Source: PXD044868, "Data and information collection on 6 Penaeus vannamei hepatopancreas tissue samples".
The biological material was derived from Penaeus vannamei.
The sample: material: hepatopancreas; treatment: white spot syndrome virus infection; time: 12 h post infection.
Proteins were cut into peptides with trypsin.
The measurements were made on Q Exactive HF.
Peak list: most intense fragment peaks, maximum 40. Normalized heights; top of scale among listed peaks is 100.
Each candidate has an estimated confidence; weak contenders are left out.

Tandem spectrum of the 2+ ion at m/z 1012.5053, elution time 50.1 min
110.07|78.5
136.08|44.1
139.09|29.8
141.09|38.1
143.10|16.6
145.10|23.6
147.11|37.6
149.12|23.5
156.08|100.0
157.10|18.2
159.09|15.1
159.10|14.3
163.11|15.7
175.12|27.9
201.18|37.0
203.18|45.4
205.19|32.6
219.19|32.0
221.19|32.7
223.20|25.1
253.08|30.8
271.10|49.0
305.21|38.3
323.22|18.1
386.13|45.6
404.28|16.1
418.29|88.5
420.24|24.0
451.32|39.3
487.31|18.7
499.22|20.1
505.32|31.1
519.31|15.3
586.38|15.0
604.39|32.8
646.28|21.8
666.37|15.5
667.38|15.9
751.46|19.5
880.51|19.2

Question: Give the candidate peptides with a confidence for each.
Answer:
1. (+304.21)-LSVFEQNQQFIDDH | almost certain

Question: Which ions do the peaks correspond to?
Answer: 156.08: y(1)+, 271.10: y(2)+, 386.13: y(3)+, 499.22: y(4)+, 646.28: y(5)+, 418.29: b(1)+, 505.32: b(2)+, 604.39: b(3)+, 751.46: b(4)+, 880.51: b(5)+, 487.31: b(2)-H2O+, 586.38: b(3)-H2O+, 110.07: immonium H

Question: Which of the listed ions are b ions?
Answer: b1, b2, b3, b4 and b5.